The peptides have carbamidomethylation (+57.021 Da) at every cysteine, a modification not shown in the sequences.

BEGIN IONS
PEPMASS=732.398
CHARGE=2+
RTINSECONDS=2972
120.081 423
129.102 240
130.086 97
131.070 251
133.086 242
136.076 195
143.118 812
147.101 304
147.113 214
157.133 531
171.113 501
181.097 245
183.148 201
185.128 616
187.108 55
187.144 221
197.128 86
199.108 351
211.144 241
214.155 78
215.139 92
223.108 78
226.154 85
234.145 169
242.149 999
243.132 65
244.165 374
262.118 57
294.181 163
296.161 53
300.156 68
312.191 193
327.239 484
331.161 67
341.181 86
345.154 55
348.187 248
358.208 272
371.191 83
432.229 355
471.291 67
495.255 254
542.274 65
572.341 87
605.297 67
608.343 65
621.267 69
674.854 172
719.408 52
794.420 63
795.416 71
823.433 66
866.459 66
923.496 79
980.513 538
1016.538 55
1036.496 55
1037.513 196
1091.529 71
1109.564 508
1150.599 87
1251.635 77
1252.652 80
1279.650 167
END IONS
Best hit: LAGIEGGFFTLNPK
Match probability: 0.99
Calculated monoisotopic mass: 1462.7820 Da
Explained intensity: 43%
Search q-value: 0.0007
From protein: Phenylalanine ammonia-lyase (PAL, P14717)
Neutral mass: 1462.781 Da
Annotated peaks: y1 at 147.113, y2 at 244.165, y3 at 358.208, y4 at 471.291, y5 at 572.341, y6 at 719.408, y8 at 923.496, y9 at 980.513, y10 at 1109.564, b2 at 185.128, b3 at 242.149, y1-18 at 129.102, y1-17 at 130.086, y2-18 at 226.154, y3-17 at 341.181, a2 at 157.133, a3 at 214.155, int(GGF) at 262.118, int(GIE) at 300.156, int(AGIE) at 371.191, imm. F at 120.081

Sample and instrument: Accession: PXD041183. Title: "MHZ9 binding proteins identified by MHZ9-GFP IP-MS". The sample under study is from Oryza sativa. Recorded for this sample: material: etiolated seedlings; treatment: ethylene; dose: 10 μL/L; time: 8 h ethylene, 2-day-old seedlings; extract: GFP-Trap immunoprecipitation. Digestion: trypsin. Acquisition was done on Q Exactive.